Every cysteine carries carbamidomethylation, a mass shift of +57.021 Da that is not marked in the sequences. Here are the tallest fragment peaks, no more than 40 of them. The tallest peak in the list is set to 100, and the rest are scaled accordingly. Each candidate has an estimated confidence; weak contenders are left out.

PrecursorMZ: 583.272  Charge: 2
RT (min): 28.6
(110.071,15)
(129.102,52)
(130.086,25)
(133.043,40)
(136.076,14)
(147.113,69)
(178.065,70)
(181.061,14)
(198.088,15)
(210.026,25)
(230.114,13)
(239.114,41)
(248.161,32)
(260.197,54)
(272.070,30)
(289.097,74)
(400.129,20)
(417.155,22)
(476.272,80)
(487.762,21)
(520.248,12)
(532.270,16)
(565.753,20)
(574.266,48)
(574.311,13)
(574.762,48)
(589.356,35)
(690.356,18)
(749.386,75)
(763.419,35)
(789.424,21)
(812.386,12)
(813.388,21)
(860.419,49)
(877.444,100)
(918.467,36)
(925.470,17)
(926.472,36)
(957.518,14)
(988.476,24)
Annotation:
- y1 +K, 147.11
- y2 +L, 260.20
- y4 +SE, 476.27
- y5 +I, 589.36
- y6 +C, 749.39
- y7 +Q, 877.44
- b2 +CQ, 289.10
- b3 +Q, 417.16
- y1-H2O, 129.10
- y1-NH3, 130.09
- y7-NH3, 860.42
- y8-NH3, 988.48
- b2-NH3, 272.07
- b3-NH3, 400.13
- a1, 133.04
- precursor-H2O++, 574.27
- precursor-NH3++, 574.76
Possible peptides:
1. CQQCISELK [99%]
PTMs: only the fixed ones; Bonds covered: 6 of 8; Protein's organism: Cricetulus griseus

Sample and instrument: Material from Cricetulus griseus was analysed. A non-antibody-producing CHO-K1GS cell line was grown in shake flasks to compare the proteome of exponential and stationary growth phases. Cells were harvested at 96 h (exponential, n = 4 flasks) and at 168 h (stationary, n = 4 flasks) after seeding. Sample details: strain: CHO-K1GS (non-antibody producing); material: cell pellet; medium: CD FortiCHO with 4 mM L-glutamine; treatment: cycloheximide before harvest; dose: 100 µg/ml for 5 min; time: 96 h (exponential phase). Proteins were proteolysed with trypsin. The measurements used Orbitrap Eclipse as the mass spectrometer and HCD for fragmentation.